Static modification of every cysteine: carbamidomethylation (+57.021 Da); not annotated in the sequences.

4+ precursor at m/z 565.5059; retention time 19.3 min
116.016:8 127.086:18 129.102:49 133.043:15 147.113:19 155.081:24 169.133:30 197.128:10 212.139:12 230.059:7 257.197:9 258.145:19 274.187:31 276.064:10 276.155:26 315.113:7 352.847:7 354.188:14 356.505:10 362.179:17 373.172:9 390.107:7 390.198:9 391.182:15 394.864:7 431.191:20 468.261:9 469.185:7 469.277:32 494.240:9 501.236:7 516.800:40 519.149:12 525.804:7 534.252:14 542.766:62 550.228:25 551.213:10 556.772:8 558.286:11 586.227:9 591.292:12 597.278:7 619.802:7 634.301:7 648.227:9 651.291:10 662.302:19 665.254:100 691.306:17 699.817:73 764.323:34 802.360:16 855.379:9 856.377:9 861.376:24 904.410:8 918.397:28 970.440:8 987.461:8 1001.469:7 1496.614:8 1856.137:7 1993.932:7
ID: KKGEDEDKGPPCGPVN[Deamidated]CNEK (0.60); or KKGEDEDKGPPCGPVNCN[Deamidated]EK (0.40)
Same sequence; the site is what is uncertain.
Species: Homo sapiens
What each peak is for the first candidate:
- y5, 665.254
- b13++, 699.817
- b10++, 542.766
- b2++, 129.102
- y6, 764.323
- int PV-CO, 169.133
- y8, 918.397
- y2, 276.155
- y4, 550.228
- y7, 861.376
- int GP, 155.081
- y7++, 431.191
- b12-H2O++, 662.302
- y2-H2O, 258.145
- y1, 147.113
- int GP-CO, 127.086
- b13-NH3++, 691.306
- b10+++, 362.179
- b7, 802.360
- C(cam) immonium, 133.043
- b10-NH3++, 534.252
- int N[Deamidated]CNE, 519.149
- b11++, 591.292
- b5, 558.286
- int PV, 197.128
- int N[Deamidated]C, 276.064
- b2, 257.197
- b9++, 494.240
- y3, 390.198
- int PVN[Deamidated]CN, 586.227
- y3-NH3, 373.172
- y5-NH3, 648.227
- b9-NH3, 970.440
- int N[Deamidated]CN, 390.107
- int PCG, 315.113

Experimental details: Material from Homo sapiens was analysed. Conditions of this sample: clinical group: histologically normal; time: adult; material: B cells; extract: basic reversed-phase peptide fractionation; method: basic reversed-phase fractionation, LTQ Orbitrap Elite; fraction: 09. Digestion enzyme: trypsin. The peptide ions were fragmented by HCD.